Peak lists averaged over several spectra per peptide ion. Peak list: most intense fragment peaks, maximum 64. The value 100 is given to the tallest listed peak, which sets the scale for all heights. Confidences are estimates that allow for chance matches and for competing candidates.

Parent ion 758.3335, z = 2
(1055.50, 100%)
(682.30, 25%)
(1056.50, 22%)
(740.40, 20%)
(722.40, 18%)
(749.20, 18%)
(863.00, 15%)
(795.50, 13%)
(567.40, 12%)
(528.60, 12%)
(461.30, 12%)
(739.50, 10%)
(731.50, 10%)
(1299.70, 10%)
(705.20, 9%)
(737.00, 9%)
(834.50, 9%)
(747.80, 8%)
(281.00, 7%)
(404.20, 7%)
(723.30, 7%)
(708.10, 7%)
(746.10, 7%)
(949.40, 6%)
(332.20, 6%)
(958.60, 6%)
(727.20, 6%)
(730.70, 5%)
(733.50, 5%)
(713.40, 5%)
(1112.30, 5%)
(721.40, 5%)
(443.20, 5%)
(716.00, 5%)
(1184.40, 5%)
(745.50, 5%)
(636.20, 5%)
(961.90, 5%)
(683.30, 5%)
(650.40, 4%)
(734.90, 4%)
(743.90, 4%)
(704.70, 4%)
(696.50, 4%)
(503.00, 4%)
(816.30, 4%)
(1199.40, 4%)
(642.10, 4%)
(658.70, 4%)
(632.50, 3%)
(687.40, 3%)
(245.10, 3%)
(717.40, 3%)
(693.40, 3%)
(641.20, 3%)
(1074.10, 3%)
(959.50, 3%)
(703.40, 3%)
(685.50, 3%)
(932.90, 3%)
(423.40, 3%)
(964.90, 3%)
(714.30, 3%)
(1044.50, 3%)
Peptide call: SEDEPYLDYSAAR
Reliability: secure
Close rivals: n/a
Modifications: none
Chemical formula: C65H94N16O26
Calculated monoisotopic mass: 1514.6525 Da
Intensity explained: 55%
Backbone bonds with an ion: 9 of 12
Organism: Schizosaccharomyces pombe
Residues the ladder does not order: S1-E2, A11-R13
Explained peaks: 404.20 is y4 | 567.40 is y5 +Y | 682.30 is y6 +D | 795.50 is y7 +L | 958.60 is y8 +Y | 1055.50 is y9 +P | 528.60 is y9++ | 1299.70 is y11 +DE | 650.40 is y11++ | 332.20 is b3 +SED | 461.30 is b4 +E | 721.40 is b6 +PY | 834.50 is b7 +L | 949.40 is b8 +D | 1199.40 is b10 +YS | 443.20 is b4-H2O | 703.40 is b6-H2O | 816.30 is b7-H2O | 693.40 is a6 | 749.20 is precursor-H2O++ | 683.30 is y6 M+1 | 959.50 is y8 M+1 | 1056.50 is y9 M+1

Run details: Species sampled: Schizosaccharomyces pombe. Ions fragmented via CID. Fragment masses are of low resolution, good to about 0.5 m/z.